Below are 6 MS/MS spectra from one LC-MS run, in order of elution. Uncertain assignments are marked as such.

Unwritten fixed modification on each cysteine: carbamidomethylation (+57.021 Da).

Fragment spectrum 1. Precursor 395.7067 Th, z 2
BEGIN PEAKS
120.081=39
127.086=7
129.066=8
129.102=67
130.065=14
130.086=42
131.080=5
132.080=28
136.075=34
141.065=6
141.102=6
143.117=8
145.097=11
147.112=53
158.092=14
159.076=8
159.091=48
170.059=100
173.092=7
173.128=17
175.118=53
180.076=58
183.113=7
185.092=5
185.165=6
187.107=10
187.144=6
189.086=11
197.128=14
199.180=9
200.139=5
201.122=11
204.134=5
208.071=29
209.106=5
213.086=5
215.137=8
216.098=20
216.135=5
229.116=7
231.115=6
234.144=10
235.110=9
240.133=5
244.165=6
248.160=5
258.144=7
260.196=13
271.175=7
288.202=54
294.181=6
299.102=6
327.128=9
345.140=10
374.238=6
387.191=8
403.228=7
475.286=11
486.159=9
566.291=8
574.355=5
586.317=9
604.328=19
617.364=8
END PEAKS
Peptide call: unknown
Measured neutral mass: 789.399 Da

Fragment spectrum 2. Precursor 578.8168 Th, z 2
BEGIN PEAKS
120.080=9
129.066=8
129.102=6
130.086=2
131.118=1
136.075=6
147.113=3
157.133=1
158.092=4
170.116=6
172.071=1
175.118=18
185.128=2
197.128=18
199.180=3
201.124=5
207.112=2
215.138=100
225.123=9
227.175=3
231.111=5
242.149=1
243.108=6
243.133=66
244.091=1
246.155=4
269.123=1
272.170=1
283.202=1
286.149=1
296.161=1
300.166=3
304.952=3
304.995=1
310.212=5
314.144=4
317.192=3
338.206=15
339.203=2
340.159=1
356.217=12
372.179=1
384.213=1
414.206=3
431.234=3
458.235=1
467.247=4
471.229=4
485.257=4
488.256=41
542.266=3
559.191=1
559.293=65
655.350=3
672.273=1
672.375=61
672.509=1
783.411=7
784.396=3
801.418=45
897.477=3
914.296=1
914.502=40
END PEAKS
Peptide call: no confident match
Measured neutral mass: 1155.619 Da

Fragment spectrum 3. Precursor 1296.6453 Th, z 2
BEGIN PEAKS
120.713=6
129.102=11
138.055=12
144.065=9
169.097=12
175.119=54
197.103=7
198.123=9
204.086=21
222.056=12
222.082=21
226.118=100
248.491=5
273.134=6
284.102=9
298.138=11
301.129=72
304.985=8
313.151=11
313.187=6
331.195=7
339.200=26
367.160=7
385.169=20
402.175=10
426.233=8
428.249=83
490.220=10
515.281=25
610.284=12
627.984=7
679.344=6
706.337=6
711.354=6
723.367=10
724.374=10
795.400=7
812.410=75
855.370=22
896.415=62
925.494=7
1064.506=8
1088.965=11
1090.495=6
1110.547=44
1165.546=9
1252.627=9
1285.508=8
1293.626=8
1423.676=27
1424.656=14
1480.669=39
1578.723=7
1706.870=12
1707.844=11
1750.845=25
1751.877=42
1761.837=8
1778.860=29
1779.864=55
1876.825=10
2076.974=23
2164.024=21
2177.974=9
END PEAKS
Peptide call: unknown
Measured neutral mass: 2591.276 Da

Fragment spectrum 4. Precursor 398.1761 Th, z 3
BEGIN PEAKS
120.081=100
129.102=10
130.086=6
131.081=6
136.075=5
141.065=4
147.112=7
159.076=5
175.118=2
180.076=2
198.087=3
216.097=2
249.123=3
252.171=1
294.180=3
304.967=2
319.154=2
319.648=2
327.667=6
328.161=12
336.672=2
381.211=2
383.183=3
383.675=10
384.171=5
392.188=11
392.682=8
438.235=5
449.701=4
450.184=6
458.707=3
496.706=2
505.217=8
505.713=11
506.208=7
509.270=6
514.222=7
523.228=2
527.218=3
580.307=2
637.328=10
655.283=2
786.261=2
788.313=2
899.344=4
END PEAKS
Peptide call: unknown
Measured neutral mass: 1191.506 Da
Some peaks fit a peptide that may have been co-isolated: GTGAAGSFK [z=2] - 147.112: y1, 159.076: b2, 216.097: b3, 294.180: y2, 381.211: y3, 438.235: y4, 509.270: y5, 580.307: y6, 637.328: y7

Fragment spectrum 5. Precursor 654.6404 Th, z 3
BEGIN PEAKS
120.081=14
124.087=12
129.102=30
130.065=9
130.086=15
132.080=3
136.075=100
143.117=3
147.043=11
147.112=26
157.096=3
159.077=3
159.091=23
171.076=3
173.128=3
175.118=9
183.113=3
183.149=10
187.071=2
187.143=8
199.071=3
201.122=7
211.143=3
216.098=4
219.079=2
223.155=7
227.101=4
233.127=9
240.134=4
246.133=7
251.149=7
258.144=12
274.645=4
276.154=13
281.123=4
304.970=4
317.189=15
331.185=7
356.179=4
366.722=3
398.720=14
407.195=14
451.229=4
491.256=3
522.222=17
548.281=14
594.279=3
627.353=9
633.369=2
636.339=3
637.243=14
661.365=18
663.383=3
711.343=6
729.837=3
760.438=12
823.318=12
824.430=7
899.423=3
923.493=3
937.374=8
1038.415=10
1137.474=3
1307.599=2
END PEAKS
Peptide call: unassigned
Measured neutral mass: 1960.899 Da

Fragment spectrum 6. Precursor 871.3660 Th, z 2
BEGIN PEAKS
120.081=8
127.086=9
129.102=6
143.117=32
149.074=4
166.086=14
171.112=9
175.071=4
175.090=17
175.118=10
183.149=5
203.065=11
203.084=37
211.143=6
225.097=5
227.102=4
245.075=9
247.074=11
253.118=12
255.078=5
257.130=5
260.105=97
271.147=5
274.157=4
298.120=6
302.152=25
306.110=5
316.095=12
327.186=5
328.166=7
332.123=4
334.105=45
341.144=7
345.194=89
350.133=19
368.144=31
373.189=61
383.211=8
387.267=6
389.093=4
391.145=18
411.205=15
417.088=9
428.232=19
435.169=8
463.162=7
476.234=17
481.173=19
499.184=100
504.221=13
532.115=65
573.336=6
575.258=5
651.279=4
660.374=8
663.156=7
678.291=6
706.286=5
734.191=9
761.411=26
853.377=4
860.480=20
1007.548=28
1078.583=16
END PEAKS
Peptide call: not identified
Measured neutral mass: 1740.717 Da

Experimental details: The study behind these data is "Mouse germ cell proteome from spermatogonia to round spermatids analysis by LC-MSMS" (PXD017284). Derived from Mus musculus. The sample: material: male germ cells; fraction: fraction 1. Proteins were subjected to digestion with trypsin. The measurements used Q Exactive HF as the mass spectrometer and HCD for fragmentation.